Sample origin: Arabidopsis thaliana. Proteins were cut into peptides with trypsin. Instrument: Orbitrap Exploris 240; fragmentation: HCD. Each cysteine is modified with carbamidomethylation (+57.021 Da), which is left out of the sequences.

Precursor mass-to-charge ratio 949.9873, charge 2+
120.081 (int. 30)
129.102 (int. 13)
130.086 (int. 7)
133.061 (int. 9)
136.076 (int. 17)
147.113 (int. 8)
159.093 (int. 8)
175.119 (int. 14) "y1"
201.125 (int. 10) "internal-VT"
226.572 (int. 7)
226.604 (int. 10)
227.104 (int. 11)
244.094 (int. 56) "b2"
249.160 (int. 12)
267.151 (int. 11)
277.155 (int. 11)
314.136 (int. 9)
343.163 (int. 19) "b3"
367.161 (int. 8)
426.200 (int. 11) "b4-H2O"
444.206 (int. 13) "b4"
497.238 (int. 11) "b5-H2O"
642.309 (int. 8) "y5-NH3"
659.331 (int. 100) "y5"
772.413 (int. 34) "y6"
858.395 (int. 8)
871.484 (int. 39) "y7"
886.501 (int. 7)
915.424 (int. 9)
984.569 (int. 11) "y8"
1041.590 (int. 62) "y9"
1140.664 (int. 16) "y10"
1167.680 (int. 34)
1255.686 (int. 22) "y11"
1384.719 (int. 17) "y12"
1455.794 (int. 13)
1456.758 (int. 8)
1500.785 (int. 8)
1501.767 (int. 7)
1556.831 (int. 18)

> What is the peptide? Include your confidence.
- DQVTAEDVGIVIPNCLR	secure